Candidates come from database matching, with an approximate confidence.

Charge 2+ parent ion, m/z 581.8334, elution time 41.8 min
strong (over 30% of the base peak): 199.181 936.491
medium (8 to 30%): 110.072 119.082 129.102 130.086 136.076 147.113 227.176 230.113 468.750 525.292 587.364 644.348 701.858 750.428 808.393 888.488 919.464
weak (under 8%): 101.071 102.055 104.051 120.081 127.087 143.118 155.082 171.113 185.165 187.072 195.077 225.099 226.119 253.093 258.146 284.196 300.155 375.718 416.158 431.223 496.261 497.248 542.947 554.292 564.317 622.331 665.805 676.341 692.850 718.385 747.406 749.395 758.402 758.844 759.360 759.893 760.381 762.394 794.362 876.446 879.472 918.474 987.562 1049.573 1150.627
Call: LIGEYGLRNK, probability 99%
PTMs: none | Error: +1.4 ppm | Bonds covered: 6 of 9 | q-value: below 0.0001 | From protein: Small ribosomal subunit protein uS4 (Rps9, Q6ZWN5) | Position in protein: 31-40 | Protein's organism: Mus musculus
Ion assignments:
y1	147.113
y5	587.364
y6	750.428
y6^2+	375.718
y7	879.472
y8	936.491
y8^2+	468.750
y9	1049.573
y9^2+	525.292
b2	227.176
b3	284.196
y1-H2O	129.102
y1-NH3	130.086
y8-H2O	918.474
y8-NH3	919.464
a2	199.181
internal IG-CO	143.118
internal IG	171.113
internal GE	187.072
internal IGE	300.155
immonium E	102.055
immonium Y	136.076

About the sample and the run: Sample source (organism): Mus musculus. Protease for the digest: trypsin. Which instrument and fragmentation? Q Exactive HF and HCD.